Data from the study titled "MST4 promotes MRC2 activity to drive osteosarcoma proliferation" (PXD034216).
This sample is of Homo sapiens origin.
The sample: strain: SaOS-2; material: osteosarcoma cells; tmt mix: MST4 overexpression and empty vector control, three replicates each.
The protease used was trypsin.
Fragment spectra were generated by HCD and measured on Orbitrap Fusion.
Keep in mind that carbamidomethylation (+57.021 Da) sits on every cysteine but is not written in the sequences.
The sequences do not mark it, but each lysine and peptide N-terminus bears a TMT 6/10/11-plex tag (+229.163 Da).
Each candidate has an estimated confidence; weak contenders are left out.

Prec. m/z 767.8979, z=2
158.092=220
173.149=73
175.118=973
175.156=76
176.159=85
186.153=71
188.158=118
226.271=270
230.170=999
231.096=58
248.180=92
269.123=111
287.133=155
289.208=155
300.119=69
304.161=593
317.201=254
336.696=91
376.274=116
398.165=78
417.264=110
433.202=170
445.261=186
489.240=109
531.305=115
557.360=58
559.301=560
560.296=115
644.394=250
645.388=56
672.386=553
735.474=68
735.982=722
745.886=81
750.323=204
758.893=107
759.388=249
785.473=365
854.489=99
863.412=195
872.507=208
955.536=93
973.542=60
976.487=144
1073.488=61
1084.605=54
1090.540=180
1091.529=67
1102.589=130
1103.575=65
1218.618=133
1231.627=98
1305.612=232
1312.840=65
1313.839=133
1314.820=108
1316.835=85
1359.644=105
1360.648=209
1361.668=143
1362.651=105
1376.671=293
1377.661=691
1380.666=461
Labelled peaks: 175.118 is y1+ | 304.161 is y2+ | 433.202 is y3+ | 750.323 is y6+ | 863.412 is y7+ | 976.487 is y8+ | 1090.540 is y9+ | 1218.618 is y10+ | 317.201 is b1+ | 445.261 is b2+ | 559.301 is b3+ | 672.386 is b4+ | 785.473 is b5+ | 872.507 is b6+ | 973.542 is b7+ | 1102.589 is b8+ | 1231.627 is b9+ | 158.092 is y1-NH3+ | 287.133 is y2-NH3+ | 854.489 is b6-H2O+ | 955.536 is b7-H2O+ | 1084.605 is b8-H2O+ | 289.208 is a1+ | 417.264 is a2+ | 531.305 is a3+ | 644.394 is a4+ | 758.893 is precursor-H2O++ | 759.388 is precursor-NH3++ | 231.096 is internal TE | 230.170 is cleaved tag
ID: SQNILSTEEER, probability 99%
Theoretical neutral mass: 1533.7838 Da; Share of listed intensity explained: 59%; Bonds covered: 10 of 10; Protein's organism: Homo sapiens; Observed mass: 1533.781 Da; Order not fixed by the main ion series: none